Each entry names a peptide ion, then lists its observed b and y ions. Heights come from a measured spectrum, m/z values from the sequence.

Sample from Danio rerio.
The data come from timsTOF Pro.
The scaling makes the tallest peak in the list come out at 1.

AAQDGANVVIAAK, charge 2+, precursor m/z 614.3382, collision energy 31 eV
271.140 0.46 (b(3));
289.187 0.73 (y(3));
386.167 0.67 (b(4));
402.271 1.00 (y(4));
443.188 0.24 (b(5));
501.340 0.40 (y(5));
514.226 0.12 (b(6));
600.408 0.14 (y(6));
714.451 0.25 (y(7));
727.337 0.34 (b(8));
842.509 0.67 (y(9));
957.536 0.37 (y(10));
1085.595 0.25 (y(11))

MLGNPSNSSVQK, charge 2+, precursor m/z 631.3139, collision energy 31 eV
302.153 1.00 (b(3));
416.196 0.17 (b(4));
461.272 0.33 (y(4));
600.281 0.38 (b(6));
662.347 0.32 (y(6));
749.379 0.32 (y(7));
846.432 0.41 (y(8));
1017.496 0.35 (y(10))

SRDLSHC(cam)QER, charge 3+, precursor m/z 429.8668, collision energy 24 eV
296.629 0.68 (y(4)++);
304.162 0.31 (y(2));
348.675 0.58 (b(6)++);
359.167 0.54 (b(3));
365.158 0.65 (y(5)++);
408.674 0.28 (y(6)++);
432.220 0.17 (y(3));
465.217 0.66 (y(7)++);
472.251 0.29 (b(4));
522.730 0.19 (y(8)++);
559.283 0.54 (b(5));
592.251 1.00 (y(4));
696.342 0.09 (b(6));
729.310 0.34 (y(5));
816.342 0.33 (y(6));
856.373 0.17 (b(7))

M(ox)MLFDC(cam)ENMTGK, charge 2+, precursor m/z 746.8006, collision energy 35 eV
279.083 0.44 (b(2));
305.182 0.14 (y(3));
392.167 1.00 (b(3));
436.222 0.27 (y(4));
539.236 0.12 (b(4));
550.265 0.44 (y(5));
654.263 0.31 (b(5));
679.308 0.29 (y(6));
814.293 0.25 (b(6));
839.339 0.45 (y(7));
954.366 0.14 (y(8));
1057.379 0.12 (b(8));
1101.434 0.12 (y(9));
1214.518 0.48 (y(10))

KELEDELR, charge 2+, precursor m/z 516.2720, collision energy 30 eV
258.145 0.15 (b(2));
288.203 0.36 (y(2));
371.229 0.31 (b(3));
417.246 0.17 (y(3));
500.271 0.13 (b(4));
532.273 0.56 (y(4));
615.298 0.42 (b(5));
661.315 0.41 (y(5));
774.399 1.00 (y(6));
857.425 0.24 (b(7));
903.442 0.95 (y(7))